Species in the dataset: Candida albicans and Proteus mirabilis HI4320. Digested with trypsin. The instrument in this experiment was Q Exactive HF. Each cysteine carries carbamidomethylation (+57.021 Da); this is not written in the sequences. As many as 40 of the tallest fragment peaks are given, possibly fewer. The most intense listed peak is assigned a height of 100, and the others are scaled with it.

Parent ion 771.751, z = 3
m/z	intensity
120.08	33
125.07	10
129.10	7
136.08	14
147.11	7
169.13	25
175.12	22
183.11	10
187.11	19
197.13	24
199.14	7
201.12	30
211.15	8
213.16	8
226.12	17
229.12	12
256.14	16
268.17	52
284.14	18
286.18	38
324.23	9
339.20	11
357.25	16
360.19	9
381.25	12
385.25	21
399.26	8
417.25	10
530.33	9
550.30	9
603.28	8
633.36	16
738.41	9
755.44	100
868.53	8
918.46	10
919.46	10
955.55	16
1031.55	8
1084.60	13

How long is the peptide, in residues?
20 residues.

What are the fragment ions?
175.12 (y1 +R), 417.25 (y3 +LE), 530.33 (y4 +L), 755.44 (y6 +PQ), 868.53 (y7 +L), 955.55 (y8 +S), 1084.60 (y9 +E), 187.11 (b2 +VS), 286.18 (b3 +V), 385.25 (b4 +V), 738.41 (y6-NH3), 268.17 (b3-H2O), 357.25 (a4), 169.13 (internal PV-CO), 183.11 (internal SL-H2O), 197.13 (internal PV), 199.14 (internal VV), 201.12 (internal SL), 211.15 (internal IP), 213.16 (internal VI), 226.12 (internal PQ), 339.20 (internal LPQ), 360.19 (internal PVY), 399.26 (internal SVVI), 603.28 (internal PVYNE), 136.08 (imm. Y)

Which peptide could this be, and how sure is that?
VSVVIPVYNEEESLPQLLER
Match confidence: secure, 99%

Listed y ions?
y1, y3, y4, y6, y7, y8 and y9.

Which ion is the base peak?
At m/z 755.44: y6, corresponding to the last 6 residues (PQLLER), charge 1+.

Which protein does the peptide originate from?
Undecaprenyl-phosphate 4-deoxy-4-formamido-L-arabinose transferase (arnC, B4ETL6, Proteus mirabilis), residues 10 to 29.